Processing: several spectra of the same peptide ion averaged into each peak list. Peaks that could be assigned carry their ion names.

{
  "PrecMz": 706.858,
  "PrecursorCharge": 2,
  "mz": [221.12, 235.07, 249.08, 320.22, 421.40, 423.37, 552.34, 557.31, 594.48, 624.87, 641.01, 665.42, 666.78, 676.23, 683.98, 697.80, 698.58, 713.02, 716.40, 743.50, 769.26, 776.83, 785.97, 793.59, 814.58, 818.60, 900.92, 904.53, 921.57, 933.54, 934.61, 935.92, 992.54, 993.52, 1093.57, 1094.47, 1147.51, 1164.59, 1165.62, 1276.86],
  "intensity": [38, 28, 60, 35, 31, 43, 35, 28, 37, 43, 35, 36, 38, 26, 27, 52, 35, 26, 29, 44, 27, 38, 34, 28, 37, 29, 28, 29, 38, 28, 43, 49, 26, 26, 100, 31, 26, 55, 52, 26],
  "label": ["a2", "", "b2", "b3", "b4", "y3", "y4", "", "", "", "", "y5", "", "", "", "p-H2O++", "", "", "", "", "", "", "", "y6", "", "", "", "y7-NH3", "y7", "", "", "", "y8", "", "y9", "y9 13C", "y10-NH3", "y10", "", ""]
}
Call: M[+15.9949]TATAQQLEYLK, firm
Modifications: oxidation on M1 | Elemental formula: C61H101N15O21S | Intensity explained: 45% | From protein: Adenine phosphoribosyltransferase (apt, P69503) | Species: Escherichia coli | Residues the ladder does not order: M1-T2, Y10-K12

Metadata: This one is from Escherichia coli. How were the ions fragmented? By HCD. Fragment masses are of low resolution, good to about 0.5 m/z.